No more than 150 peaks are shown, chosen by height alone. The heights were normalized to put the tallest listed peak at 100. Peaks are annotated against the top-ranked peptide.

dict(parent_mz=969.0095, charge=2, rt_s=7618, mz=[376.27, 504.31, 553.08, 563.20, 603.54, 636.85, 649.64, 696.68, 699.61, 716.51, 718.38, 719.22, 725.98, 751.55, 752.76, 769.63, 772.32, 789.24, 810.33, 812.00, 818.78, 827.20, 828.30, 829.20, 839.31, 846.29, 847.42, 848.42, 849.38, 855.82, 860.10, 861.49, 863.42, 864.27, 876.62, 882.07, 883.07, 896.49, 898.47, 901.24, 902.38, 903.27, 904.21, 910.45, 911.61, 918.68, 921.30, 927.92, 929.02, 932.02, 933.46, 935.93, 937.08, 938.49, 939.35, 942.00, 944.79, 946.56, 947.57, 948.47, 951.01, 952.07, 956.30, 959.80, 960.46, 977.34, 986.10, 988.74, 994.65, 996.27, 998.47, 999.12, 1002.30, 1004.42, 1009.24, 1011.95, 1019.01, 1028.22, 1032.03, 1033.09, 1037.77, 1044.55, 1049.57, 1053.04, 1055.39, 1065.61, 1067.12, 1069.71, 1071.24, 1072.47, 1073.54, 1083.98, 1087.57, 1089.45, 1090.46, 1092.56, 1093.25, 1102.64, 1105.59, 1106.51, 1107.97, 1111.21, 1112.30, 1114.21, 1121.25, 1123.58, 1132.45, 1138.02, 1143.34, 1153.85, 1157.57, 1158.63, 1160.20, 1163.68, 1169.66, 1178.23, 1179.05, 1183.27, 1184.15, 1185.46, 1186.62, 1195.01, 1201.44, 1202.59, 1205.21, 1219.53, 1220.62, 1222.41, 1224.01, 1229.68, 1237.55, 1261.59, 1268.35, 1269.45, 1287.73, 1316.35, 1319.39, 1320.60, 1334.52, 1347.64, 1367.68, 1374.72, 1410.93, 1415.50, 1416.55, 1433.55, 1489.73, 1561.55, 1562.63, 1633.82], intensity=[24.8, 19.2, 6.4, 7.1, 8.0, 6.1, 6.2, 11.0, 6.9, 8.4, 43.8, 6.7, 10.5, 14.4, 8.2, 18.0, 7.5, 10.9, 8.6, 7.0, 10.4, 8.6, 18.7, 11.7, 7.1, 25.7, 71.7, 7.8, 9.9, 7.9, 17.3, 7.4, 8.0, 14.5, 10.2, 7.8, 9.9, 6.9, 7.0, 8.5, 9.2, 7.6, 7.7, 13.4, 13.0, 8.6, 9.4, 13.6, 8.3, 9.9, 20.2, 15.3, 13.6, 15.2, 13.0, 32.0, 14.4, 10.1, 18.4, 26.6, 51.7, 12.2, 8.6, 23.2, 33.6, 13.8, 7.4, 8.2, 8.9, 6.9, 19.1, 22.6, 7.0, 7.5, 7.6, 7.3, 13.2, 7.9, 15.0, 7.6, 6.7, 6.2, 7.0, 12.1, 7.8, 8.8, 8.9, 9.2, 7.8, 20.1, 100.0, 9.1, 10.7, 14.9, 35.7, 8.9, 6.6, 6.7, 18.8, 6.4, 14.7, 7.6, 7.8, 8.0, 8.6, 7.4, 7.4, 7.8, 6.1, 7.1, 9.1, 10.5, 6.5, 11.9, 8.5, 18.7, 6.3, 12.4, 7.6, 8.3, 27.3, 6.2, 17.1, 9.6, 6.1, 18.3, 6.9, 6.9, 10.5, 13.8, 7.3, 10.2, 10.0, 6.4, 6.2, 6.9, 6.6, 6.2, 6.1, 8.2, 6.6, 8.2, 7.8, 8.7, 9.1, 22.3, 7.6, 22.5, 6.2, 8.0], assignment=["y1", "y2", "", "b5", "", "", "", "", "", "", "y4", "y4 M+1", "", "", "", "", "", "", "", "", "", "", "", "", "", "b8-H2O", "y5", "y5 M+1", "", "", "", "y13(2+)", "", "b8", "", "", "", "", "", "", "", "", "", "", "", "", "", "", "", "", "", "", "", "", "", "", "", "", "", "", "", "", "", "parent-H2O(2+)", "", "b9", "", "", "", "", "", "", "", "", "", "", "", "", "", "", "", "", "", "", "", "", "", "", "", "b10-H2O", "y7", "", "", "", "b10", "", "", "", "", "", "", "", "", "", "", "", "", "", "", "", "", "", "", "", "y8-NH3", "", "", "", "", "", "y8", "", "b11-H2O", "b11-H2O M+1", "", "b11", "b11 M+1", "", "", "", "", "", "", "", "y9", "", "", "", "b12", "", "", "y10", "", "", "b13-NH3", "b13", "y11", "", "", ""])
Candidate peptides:
1. NTMTDSTILLEDVQK(tmt) (confidence 0.99)
PTMs: a TMT 6/10/11-plex tag on K15
Monoisotopic mass: 1936.0026 Da
Precursor error: +1.0 ppm
Matched intensity: 30%
Cleavages seen: 12 of 14
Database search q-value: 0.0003
Protein match: Unconventional myosin-Va (MYO5A, Q9Y4I1)
Protein positions: 1287-1301
Neutral mass: 1936.004 Da

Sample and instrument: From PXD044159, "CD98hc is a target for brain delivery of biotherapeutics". Sample species: Homo sapiens. The proteins underwent trypsin digestion. Spectra from Orbitrap Fusion, fragmentation method CID. MS2 resolution: low (0.5 m/z tolerance).